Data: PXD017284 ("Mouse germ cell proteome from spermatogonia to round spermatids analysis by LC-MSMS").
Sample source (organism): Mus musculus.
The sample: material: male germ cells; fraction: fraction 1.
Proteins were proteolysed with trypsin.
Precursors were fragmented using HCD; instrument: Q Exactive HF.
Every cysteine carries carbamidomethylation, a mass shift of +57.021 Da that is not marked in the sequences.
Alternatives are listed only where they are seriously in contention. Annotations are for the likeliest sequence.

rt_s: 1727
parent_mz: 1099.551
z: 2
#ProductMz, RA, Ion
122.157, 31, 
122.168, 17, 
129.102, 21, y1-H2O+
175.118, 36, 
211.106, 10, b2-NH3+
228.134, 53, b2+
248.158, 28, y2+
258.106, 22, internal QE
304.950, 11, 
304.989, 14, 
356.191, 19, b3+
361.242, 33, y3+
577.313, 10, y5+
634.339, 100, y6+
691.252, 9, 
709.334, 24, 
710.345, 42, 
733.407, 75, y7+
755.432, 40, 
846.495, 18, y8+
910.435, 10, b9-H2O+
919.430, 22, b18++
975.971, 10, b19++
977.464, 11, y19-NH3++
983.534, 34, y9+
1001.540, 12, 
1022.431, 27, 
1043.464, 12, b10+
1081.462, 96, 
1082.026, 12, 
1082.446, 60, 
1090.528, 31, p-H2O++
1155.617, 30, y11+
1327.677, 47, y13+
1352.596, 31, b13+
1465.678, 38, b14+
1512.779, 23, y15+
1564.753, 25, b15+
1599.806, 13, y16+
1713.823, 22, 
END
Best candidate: VQQENSGKGDTAHIVGSELTK (prob. 0.99)
Monoisotopic mass: 2197.0975 Da; Bond coverage: 13 of 20; Protein match: Ubiquitin carboxyl-terminal hydrolase 26 (Usp26, Q99MX1); Precursor neutral mass: 2197.087 Da; Order taken from the database: V1-Q2, E4-N5, G7-K8, G9-D10, T11-A12, S17-E18, T20-K21